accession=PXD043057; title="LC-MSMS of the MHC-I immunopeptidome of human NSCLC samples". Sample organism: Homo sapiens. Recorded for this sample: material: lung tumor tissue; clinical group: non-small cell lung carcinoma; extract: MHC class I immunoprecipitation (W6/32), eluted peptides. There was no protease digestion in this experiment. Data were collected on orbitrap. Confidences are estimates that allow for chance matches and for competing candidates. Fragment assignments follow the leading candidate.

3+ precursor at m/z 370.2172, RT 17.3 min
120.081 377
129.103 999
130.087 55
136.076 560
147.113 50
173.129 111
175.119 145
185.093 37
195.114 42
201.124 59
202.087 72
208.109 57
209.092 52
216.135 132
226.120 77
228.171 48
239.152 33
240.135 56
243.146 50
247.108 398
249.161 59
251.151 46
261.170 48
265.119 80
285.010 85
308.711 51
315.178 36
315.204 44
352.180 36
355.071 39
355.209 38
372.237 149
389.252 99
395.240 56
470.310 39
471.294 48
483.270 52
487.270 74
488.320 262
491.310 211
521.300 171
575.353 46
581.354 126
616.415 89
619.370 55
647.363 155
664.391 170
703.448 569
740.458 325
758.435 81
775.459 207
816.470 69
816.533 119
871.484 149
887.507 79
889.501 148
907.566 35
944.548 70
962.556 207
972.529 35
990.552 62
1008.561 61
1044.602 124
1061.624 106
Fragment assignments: 129.103 (y1-18); 130.087 (y1-17); 136.076 (imm. Y); 147.113 (y1); 243.146 (y2-18); 265.119 (a2); 308.711 (y5^2); 315.204 (internal-SKV); 389.252 (y3); 470.310 (y4-18); 471.294 (y4-17); 488.320 (y4); 616.415 (y5); 703.448 (y6); 816.533 (y7)
Assignment: EYISKVKNK
Estimated confidence: firm, 99%
Error: +0.9 ppm
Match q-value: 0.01
Protein: RNA helicase aquarius (AQR, O60306)
Position in protein: 946-954
Taxon: Homo sapiens